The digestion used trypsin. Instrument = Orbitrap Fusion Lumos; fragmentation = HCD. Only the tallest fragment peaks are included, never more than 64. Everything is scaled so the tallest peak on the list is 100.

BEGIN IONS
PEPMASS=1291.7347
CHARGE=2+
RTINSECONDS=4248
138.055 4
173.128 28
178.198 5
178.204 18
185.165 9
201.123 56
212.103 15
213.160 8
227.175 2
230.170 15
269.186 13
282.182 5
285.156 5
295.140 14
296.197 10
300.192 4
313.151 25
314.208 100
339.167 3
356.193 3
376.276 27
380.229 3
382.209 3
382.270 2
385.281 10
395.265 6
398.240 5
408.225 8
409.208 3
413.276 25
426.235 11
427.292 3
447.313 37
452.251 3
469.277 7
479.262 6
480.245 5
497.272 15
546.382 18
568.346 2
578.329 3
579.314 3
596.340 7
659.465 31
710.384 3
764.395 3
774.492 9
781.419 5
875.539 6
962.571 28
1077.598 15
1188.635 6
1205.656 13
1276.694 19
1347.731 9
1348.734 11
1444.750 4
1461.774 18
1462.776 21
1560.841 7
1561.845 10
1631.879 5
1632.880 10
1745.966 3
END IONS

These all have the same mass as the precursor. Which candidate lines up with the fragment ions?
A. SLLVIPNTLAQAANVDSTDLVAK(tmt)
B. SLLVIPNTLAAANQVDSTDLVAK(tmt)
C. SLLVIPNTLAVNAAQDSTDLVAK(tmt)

Select C (SLLVIPNTLAVNAAQDSTDLVAK(tmt)).

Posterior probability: 99%
Peak annotations: a2 at 173.128, internal-LV-CO at 185.165, b2 at 201.123, internal-PN at 212.103, internal-LV at 213.160, internal-LL at 227.175, tag ion at 230.170, internal-AVN at 285.156, internal-PNT-H2O at 295.140, b3-H2O at 296.197, internal-PNT at 313.151, b3 at 314.208, internal-AVNA at 356.193, y1 at 376.276, a4 at 385.281, b4-H2O at 395.265, internal-LAVN at 398.240, b4 at 413.276, internal-IPNT at 426.235, y2 at 447.313, internal-PNTLA at 497.272, y3 at 546.382, internal-PNTLAV at 596.340, y4 at 659.465, y5 at 774.492, y6 at 875.539, y7 at 962.571, y8 at 1077.598, y9-NH3 at 1188.635, y9 at 1205.656, y10 at 1276.694, y11 at 1347.731, y11 M+1 at 1348.734, y12-NH3 at 1444.750, y12 at 1461.774, y12 M+1 at 1462.776, y13 at 1560.841, y13 M+1 at 1561.845, y14 at 1631.879